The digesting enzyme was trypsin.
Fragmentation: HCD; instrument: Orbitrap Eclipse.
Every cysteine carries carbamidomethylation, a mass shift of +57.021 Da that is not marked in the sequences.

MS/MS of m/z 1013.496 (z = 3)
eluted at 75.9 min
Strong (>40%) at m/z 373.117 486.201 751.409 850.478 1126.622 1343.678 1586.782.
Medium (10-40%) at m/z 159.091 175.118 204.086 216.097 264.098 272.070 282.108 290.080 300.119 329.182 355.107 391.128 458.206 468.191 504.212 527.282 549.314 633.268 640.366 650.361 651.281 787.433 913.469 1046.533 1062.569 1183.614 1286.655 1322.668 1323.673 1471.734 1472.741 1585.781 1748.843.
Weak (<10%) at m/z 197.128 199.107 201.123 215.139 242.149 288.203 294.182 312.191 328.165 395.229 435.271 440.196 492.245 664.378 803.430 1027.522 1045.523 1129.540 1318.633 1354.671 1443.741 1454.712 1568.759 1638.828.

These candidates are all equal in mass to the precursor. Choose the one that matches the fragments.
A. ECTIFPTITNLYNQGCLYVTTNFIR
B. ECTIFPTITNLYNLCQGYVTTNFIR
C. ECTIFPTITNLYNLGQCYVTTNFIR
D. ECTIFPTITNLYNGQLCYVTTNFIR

Option A.

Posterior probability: 99%
Assigned peaks: 175.12 = y1 +R, 288.20 = y2 +I, 435.27 = y3 +F, 549.31 = y4 +N, 650.36 = y5 +T, 751.41 = y6 +T, 850.48 = y7 +V, 1126.62 = y9 +LY, 1286.66 = y10 +C, 1343.68 = y11 +G, 1471.73 = y12 +Q, 1585.78 = y13 +N, 1748.84 = y14 +Y, 290.08 = b2 +EC, 391.13 = b3 +T, 504.21 = b4 +I, 651.28 = b5 +F, 1454.71 = y12-NH3, 1568.76 = y13-NH3, 272.07 = b2-H2O, 373.12 = b3-H2O, 486.20 = b4-H2O, 633.27 = b5-H2O, 197.13 = int. TI-H2O, 199.11 = int. PT, 201.12 = int. VT, 215.14 = int. TI, 216.10 = int. TN, 294.18 = int. PTI-H2O, 312.19 = int. PTI, 329.18 = int. ITN, 492.25 = int. TNLY, 527.28 = int. PTITN, 640.37 = int. PTITNL, 1472.74 = y12+i, 1586.78 = y13+i